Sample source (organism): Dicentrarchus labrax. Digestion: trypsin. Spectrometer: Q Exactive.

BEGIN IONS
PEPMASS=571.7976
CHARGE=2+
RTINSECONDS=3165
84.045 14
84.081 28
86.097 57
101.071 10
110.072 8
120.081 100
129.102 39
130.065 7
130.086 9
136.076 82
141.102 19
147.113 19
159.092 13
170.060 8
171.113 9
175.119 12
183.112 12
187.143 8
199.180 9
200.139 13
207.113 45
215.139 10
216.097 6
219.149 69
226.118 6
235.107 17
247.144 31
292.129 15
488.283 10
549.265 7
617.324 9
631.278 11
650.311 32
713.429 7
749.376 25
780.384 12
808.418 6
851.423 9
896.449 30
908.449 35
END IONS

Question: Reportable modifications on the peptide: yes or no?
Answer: No modification to report.

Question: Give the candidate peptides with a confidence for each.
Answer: VFFVTNNSSK (confidence 0.99)

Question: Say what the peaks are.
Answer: 84.081 -> imm. K-NH3, 120.081 -> imm. F, 129.102 -> y1-H2O, 130.086 -> y1-NH3, 147.113 -> y1, 219.149 -> a2, 247.144 -> b2, 549.265 -> y5, 650.311 -> y6, 749.376 -> y7, 896.449 -> y8